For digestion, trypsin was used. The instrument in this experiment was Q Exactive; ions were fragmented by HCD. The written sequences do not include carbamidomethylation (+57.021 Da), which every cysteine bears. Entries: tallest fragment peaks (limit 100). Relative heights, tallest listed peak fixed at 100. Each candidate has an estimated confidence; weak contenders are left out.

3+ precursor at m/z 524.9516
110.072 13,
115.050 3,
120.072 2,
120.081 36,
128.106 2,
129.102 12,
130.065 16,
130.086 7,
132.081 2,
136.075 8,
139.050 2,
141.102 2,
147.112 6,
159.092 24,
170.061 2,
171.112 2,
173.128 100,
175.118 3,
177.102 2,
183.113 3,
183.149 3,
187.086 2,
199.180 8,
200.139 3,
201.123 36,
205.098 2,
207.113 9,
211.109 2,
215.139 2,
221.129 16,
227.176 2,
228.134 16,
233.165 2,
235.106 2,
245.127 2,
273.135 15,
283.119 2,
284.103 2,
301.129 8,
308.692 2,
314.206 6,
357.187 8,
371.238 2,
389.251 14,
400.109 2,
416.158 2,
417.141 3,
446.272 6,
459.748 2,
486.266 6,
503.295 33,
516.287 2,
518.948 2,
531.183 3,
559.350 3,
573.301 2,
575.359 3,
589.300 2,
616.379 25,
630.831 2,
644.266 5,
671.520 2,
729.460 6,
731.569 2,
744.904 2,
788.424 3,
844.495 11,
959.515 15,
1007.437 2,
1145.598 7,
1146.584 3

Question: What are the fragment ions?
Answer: 129.102 -> y1-18; 130.086 -> y1-17; 147.112 -> y1; 159.092 -> imm(W); 173.128 -> a2; 183.113 -> b2-18; 199.180 -> internal-LI-28; 200.139 -> internal-IN-28; 201.123 -> b2; 227.176 -> internal-LI; 228.134 -> internal-IN; 273.135 -> internal-NW-28; 301.129 -> internal-NW; 308.692 -> y4^2; 314.206 -> b3; 357.187 -> internal-NK(+114.04); 371.238 -> y2-18; 389.251 -> y2; 416.158 -> internal-NWD; 417.141 -> internal-WDD; 486.266 -> y3-17; 503.295 -> y3; 518.948 -> precursor-18^3; 531.183 -> internal-NWDD; 573.301 -> y8^2; 616.379 -> y4; 729.460 -> y5; 844.495 -> y6; 959.515 -> y7; 1145.598 -> y8

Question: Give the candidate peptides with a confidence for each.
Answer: {"SLINWDDLINK(+114.04)K": "secure, 99%"}

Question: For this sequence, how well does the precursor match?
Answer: The calculated m/z comes out at 524.9509, for an error of +1.4 ppm.

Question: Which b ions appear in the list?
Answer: b2 and b3.

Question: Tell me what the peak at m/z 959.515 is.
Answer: You are looking at y7 at m/z 959.515, which corresponds to the last 7 residues (DDLINKK), charge 1+.

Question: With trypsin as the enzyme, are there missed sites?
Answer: The peptide contains none.